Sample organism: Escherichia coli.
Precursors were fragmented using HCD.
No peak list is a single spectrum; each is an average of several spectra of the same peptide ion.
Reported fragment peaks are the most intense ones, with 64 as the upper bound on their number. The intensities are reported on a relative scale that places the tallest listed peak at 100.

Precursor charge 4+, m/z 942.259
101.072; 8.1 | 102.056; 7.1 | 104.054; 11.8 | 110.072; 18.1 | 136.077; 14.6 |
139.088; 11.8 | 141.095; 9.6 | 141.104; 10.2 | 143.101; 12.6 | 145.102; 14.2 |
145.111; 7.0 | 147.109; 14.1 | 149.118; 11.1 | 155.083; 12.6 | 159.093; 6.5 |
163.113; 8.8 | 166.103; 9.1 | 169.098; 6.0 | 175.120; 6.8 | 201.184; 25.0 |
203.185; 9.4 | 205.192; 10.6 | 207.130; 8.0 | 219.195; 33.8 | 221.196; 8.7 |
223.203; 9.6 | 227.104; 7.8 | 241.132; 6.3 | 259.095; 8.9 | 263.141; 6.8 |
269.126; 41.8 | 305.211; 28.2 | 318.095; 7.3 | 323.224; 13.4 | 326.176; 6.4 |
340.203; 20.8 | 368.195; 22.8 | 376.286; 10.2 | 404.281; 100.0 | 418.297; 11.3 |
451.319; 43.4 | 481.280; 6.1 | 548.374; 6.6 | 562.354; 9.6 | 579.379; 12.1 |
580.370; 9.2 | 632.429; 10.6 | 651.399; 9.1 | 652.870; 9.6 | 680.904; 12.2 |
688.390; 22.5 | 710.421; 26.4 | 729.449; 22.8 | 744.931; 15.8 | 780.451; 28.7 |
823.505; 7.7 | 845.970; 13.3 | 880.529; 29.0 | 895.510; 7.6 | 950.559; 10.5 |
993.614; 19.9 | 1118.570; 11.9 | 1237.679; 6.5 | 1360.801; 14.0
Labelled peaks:
101.072: imm(Q)
102.056: imm(E)
104.054: imm(M)
110.072: imm(H)
141.104: AP-CO internal
155.083: PG internal
169.098: AP internal
269.126: PGN internal
305.211: tag ion
318.095: SDD internal
326.176: PLD internal
368.195: PGNV internal
376.286: a1
404.281: b1
451.319: y1
481.280: PGNVL internal
562.354: y2-NH3
579.379: y2
652.870: b9^2
680.904: y10^2
688.390: b10^2
710.421: y3
729.449: b4
744.931: b11^2
780.451: b12^2
823.505: y4
845.970: b13^2
880.529: y5
895.510: b14^2
993.614: y6
1118.570: b18^2
1360.801: y10
Best hit: [iTRAQ8plex]-VPLDPNVHQAIAMVESDDVAPGNVLGIMQK[iTRAQ8plex]
Probability correct: 99%
PTMs: an iTRAQ 8-plex tag on the N-terminus and an iTRAQ 8-plex tag on K30 | Elemental formula: C151[13C]14H273N43[15N]2O50S2 | Monoisotopic mass: 3765.0055 Da | Share of listed intensity explained: 63% | Species: Escherichia coli | Stretches of unproven order: P2-D4, P5-Q9, E15-D18, V19-A20, P21-V24